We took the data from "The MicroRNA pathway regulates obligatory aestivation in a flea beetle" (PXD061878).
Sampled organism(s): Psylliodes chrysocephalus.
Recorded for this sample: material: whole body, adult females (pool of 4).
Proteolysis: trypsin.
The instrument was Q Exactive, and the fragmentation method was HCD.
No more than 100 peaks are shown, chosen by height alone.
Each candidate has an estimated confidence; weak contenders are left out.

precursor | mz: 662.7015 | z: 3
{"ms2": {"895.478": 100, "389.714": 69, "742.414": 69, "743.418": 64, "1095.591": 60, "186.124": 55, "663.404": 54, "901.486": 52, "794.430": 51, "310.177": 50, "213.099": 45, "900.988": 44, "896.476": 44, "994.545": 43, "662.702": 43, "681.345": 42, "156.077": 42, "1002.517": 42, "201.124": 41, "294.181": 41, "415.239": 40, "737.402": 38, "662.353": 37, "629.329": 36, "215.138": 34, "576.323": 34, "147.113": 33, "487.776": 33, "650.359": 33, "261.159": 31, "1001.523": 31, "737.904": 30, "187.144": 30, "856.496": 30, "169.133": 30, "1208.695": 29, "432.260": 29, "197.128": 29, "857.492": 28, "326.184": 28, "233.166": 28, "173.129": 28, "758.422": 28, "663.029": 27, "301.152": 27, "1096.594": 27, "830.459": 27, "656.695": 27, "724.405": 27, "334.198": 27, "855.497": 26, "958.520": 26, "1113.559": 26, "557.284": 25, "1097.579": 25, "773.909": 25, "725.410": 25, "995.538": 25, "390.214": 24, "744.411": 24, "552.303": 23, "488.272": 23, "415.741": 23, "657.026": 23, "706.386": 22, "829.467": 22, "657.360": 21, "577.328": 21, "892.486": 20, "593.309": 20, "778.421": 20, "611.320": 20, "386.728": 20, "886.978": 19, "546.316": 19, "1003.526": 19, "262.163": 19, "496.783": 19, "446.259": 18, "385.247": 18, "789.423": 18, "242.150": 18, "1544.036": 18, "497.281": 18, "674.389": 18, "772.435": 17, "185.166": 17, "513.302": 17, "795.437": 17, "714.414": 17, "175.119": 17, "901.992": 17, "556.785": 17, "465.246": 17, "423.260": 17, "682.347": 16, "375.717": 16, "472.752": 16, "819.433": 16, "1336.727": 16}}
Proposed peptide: GKDVIHQLTVTLEELYK - firm, 99%
PTMs: none; Chemical formula: C90H148N22O28; Theoretical neutral mass: 1985.0833 Da; Precursor mass error: -0.3 ppm; Matched intensity: 49%; Bonds covered: 14 of 16; Protein match: DnaJ homolog subfamily A member 1 (PSYICH_LOCUS5665, A0A9P0CVB0); Organism: Psylliodes chrysocephalus; Order not fixed by the main ion series: G1-K2, V4-I5
Peaks accounted for: 147.11 (y1), 173.13 (int TV-CO), 186.12 (b2), 187.14 (int LT-CO), 197.13 (int LT-H2O), 201.12 (int TV), 215.14 (int LT), 242.15 (int QL), 301.15 (b3), 310.18 (y2), 389.71 (b7^2), 390.21 (b7^2 isotope), 423.26 (y3), 446.26 (b8^2), 465.25 (int DVIH), 487.78 (b9-H2O^2), 496.78 (b9^2), 497.28 (b9^2 isotope), 513.30 (b5), 546.32 (b10^2), 552.30 (y4), 650.36 (b6), 656.70 (precursor-H2O^3), 657.03 (precursor-H2O^3 isotope), 657.36 (precursor-H2O^3 2nd isotope), 662.70 (precursor^3), 681.35 (y5), 682.35 (y5 isotope), 737.40 (y12^2), 737.90 (y12^2 isotope), 773.91 (b14-NH3^2), 778.42 (b7), 794.43 (y6), 795.44 (y6 isotope), 830.46 (b15-NH3^2), 892.49 (y15-NH3^2), 895.48 (y7), 896.48 (y7 isotope), 900.99 (y15^2), 901.49 (y15^2 isotope), 901.99 (y15^2 2nd isotope), 994.55 (y8), 1095.59 (y9), 1096.59 (y9 isotope), 1336.73 (y11)